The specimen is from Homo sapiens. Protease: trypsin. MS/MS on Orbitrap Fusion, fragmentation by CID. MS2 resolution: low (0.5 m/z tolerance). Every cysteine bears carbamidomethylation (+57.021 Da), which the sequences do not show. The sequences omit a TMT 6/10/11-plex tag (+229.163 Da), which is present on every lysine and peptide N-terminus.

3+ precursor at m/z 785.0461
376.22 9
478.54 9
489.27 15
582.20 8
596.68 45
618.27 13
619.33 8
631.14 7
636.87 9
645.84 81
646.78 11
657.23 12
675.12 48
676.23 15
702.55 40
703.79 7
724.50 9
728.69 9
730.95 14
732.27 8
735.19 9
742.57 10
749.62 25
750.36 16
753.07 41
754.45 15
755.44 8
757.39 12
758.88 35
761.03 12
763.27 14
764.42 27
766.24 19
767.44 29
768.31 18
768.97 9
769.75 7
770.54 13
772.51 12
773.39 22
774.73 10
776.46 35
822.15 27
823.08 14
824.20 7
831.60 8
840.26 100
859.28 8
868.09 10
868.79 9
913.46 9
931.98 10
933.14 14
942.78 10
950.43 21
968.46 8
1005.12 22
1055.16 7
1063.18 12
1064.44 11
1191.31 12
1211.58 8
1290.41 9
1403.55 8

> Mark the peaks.
489.27 y(4)+; 582.20 y(10)++; 596.68 b(9)++; 618.27 y(5)+; 636.87 b(10)-H2O++; 645.84 b(10)++; 657.23 y(6)-H2O+; 675.12 y(6)+; 676.23 y(6)+ M+1; 702.55 b(11)++; 732.27 b(5)+; 757.39 b(12)-H2O++; 758.88 y(13)-H2O++; 766.24 b(12)++; 822.15 y(7)+; 823.08 y(7)+ M+1; 840.26 b(13)++; 859.28 b(14)-H2O++; 868.79 b(14)++; 933.14 b(15)++ or y(8)-NH3+; 950.43 y(8)+; 968.46 b(16)++; 1005.12 b(8)+; 1063.18 y(9)+; 1191.31 b(9)+; 1290.41 b(10)+; 1403.55 b(11)+

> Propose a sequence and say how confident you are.
QSSAESDAWVLQFGEAENR
Confidence: very strong

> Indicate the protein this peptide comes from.
Protein mab-21-like 2 (MAB21L2, Q9Y586), residues 222 to 240.

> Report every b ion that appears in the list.
b5, b8, b9, b10, b11, b12, b13, b14 and b16.